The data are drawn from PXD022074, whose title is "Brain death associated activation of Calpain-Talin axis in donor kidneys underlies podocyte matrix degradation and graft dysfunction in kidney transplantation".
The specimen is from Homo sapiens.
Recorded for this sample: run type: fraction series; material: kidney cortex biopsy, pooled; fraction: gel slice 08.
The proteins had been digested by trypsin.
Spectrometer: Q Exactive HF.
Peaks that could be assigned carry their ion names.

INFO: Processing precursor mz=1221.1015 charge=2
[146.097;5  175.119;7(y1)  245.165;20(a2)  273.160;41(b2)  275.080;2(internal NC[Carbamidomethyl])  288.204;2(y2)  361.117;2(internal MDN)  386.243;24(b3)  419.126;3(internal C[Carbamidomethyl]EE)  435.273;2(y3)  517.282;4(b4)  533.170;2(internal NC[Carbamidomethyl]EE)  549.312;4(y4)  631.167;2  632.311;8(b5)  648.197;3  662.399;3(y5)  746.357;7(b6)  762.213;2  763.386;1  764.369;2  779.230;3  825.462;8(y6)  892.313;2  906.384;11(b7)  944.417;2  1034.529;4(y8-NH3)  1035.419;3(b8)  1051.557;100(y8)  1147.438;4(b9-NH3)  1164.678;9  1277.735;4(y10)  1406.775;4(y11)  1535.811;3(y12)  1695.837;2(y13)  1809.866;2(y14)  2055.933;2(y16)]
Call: [Delta:H(2)C(2)]-VFIMDNC[Carbamidomethyl]EELIPEYLNFIR, probability 85%
Calculated monoisotopic mass: 2440.1807 Da | Share of listed intensity explained: 90% | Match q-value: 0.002 | Source protein: Heat shock protein HSP 90-alpha (HSP90AA1, P07900) | Location: 368-386 | Taxon: Homo sapiens | Measured neutral mass: 2440.188 Da | Order taken from the database: V1-F2, P12-E13